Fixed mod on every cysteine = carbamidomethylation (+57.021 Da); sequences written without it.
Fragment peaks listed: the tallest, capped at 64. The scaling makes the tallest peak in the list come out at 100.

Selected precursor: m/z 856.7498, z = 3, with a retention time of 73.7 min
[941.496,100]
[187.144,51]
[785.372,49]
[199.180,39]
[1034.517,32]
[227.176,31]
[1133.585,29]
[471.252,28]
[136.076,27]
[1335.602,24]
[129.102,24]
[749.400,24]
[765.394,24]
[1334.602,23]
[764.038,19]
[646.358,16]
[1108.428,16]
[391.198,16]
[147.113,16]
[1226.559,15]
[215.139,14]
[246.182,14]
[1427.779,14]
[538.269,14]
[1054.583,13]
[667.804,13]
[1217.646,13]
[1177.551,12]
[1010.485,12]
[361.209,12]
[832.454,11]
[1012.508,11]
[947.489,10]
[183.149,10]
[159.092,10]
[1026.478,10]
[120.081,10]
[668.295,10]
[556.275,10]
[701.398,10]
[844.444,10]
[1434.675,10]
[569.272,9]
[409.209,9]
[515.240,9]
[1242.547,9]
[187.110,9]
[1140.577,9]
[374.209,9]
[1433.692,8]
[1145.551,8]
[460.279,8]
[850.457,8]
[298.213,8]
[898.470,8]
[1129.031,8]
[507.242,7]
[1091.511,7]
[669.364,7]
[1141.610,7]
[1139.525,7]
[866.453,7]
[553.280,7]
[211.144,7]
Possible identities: {"TIPPM(+15.99)VMDKVDVSECTPVFAGMK": "80%", "TIPPMVM(+15.99)DKVDVSECTPVFAGMK": "10%"}
These differ only in where the modification sits.
Source protein: Vitellogenin domain-containing protein (apobb.1, A0A8C4GX89)
Precursor neutral mass: 2567.228 Da
Fragment ions under the best match:
  147.113 y1
  553.280 y5
  749.400 y7
  850.457 y8
  1010.485 y9
  1139.525 y10
  1226.559 y11
  1129.031 y20²⁺
  1177.551 y21²⁺
  785.372 y21³⁺
  215.139 b2
  556.275 b5
  129.102 y1-H2O
  832.454 y8-H2O
  1145.551 y21-CH4SO²⁺
  538.269 b5-H2O
  187.144 a2
  120.081 Imm-F

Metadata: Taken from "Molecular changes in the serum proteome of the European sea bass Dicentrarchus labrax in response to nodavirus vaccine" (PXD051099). Sample source (organism): Dicentrarchus labrax. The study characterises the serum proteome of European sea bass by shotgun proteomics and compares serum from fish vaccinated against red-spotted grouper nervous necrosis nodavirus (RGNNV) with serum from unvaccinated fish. Sample details: material: blood serum. Digestion enzyme: trypsin. The mass spectrometer was Orbitrap Exploris 480.